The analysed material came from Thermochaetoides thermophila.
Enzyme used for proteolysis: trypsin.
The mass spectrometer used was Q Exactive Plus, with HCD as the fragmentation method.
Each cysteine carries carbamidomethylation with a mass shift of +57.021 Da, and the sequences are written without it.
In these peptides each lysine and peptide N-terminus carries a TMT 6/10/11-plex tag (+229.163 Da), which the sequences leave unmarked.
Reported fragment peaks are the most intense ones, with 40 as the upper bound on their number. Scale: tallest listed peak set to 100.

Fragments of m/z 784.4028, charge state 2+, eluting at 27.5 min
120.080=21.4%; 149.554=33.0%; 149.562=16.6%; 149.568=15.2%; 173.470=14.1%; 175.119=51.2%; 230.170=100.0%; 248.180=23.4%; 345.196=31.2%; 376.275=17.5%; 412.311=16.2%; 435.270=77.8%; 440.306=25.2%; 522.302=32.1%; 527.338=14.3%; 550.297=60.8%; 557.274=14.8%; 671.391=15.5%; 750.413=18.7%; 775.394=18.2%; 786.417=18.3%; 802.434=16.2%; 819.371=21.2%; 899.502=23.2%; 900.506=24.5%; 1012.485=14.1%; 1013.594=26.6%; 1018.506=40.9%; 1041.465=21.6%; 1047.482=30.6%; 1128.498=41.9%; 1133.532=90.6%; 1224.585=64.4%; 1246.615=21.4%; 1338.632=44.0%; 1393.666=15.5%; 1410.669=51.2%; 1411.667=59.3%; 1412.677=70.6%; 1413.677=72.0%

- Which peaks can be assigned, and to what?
  120.080: imm(F); 175.119: y1; 230.170: whole tag; 412.311: a2; 435.270: y3; 440.306: b2; 527.338: b3; 550.297: y4; 671.391: b5; 775.394: precursor-H2O^2; 802.434: b6; 1018.506: b8; 1041.465: y9; 1128.498: y10; 1133.532: b9; 1246.615: b10

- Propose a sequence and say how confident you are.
  1. PISGSMTDDLFR | almost certain, 99%

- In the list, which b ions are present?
  b2, b3, b5, b6, b8, b9 and b10.

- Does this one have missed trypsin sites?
  No missed sites.

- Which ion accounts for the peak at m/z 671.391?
  The annotation at m/z 671.391 is b5, which stands for the first 5 residues (PISGS), charge 1+.